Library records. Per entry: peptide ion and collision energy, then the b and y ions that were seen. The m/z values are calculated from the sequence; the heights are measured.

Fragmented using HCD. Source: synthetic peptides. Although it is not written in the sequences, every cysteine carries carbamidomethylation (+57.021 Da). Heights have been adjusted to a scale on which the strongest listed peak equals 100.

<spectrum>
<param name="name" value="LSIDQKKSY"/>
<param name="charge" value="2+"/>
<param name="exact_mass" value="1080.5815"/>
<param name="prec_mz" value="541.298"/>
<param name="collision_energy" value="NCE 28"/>
<mz_values>182.081 201.123 269.113 327.184 384.698 397.208 407.245 429.234 441.240 450.761 484.756 525.303 557.293 653.362 685.388 768.389 813.483 881.473 900.515 968.505</mz_values>
<intensity_values>13 37 29 4 8 13 2 11 69 23 100 12 4 23 4 59 18 37 5 28</intensity_values>
<ann>"y1" "b2" "y2" "y5²⁺" "y6²⁺" "y3" "b7²⁺" "b4" "y7²⁺" "b8²⁺" "y8²⁺" "y4" "b5" "y5" "b6" "y6" "b7" "y7" "b8" "y8"</ann>
</spectrum>

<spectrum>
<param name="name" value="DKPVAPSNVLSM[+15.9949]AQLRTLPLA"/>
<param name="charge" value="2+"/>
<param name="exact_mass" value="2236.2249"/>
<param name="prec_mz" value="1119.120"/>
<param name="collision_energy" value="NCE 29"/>
<mz_values>244.129 300.192 440.250 511.287 665.382 670.425 783.509 863.980 899.498 908.484 911.567 969.527 982.604 997.559 1021.568 1061.606 1074.596 1216.672 1329.756</mz_values>
<intensity_values>8 35 15 65 8 12 8 15 19 15 8 54 12 100 8 35 15 19 15</intensity_values>
<ann>"b2" "y3" "b4" "b5" "y12²⁺" "y6" "y7" "y16²⁺" "y17²⁺" "b9" "y8" "b18²⁺" "y9" "y19²⁺" "b10" "y20²⁺" "b20²⁺" "y11" "y12"</ann>
</spectrum>

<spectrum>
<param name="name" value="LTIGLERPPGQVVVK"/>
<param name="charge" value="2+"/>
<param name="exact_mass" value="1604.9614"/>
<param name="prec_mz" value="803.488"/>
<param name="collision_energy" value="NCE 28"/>
<mz_values>147.113 246.181 581.833 631.367 680.901 696.422 783.472 823.504 1261.726 1360.795</mz_values>
<intensity_values>100 100 50 100 50 50 100 50 50 100</intensity_values>
<ann>"y1" "y2" "b11²⁺" "b12²⁺" "b13²⁺" "y13²⁺" "b7" "y8" "b12" "b13"</ann>
</spectrum>

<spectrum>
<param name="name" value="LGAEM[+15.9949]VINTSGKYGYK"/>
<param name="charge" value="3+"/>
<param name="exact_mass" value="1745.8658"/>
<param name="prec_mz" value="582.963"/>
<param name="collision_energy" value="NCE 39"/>
<mz_values>147.113 171.113 242.150 310.176 358.192 367.198 371.193 401.708 452.232 509.254 518.228 530.261 565.796 615.330 617.296 658.356 688.848 715.377 730.380 753.369 802.409 817.398 844.423 903.457 1017.500 1130.584 1229.652</mz_values>
<intensity_values>44 100 23 32 3 44 14 8 9 13 26 76 9 6 25 15 4 43 5 1 56 1 2 43 73 40 12</intensity_values>
<ann>"y1" "b2" "b3" "y2" "y6²⁺" "y3" "b4" "y7²⁺" "y8²⁺" "y9²⁺" "b5" "y4" "y10²⁺" "y11²⁺" "b6" "y5" "y12²⁺" "y6" "b7" "y13²⁺" "y7" "y15²⁺" "b8" "y8" "y9" "y10" "y11"</ann>
</spectrum>

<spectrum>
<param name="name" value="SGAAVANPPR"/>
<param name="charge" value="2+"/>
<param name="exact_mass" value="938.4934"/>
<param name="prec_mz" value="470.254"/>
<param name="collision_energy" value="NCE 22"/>
<mz_values>145.061 175.119 216.098 272.172 287.135 327.190 362.709 369.224 386.203 398.227 426.738 457.241 483.267 554.305 571.283 653.373 724.410 795.447</mz_values>
<intensity_values>9 1 36 2 47 4 8 47 37 10 2 12 33 100 8 56 30 4</intensity_values>
<ann>"b2" "y1" "b3" "y2" "b4" "y6²⁺" "y7²⁺" "y3" "b5" "y8²⁺" "y9²⁺" "b6" "y4" "y5" "b7" "y6" "y7" "y8"</ann>
</spectrum>